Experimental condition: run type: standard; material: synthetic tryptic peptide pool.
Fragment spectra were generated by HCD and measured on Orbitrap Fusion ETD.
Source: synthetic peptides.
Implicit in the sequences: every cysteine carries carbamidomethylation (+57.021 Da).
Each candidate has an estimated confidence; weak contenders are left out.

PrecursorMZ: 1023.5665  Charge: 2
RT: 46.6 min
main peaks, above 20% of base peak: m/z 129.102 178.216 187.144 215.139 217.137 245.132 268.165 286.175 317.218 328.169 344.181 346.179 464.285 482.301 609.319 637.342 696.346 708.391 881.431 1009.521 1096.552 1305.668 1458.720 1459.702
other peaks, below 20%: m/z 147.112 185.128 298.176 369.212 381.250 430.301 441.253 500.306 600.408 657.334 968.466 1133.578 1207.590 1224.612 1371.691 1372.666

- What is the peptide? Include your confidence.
  AITLTLQTAEM(+15.99)QEGLLAVK (0.99)

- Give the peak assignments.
  129.102 = y1-H2O, 147.112 = y1, 185.128 = b2, 268.165 = b3-H2O, 286.175 = b3, 317.218 = y3, 381.250 = b4-H2O, 430.301 = y4, 482.301 = b5-H2O, 500.306 = b5, 600.408 = y6, 1133.578 = y10, 1305.668 = y12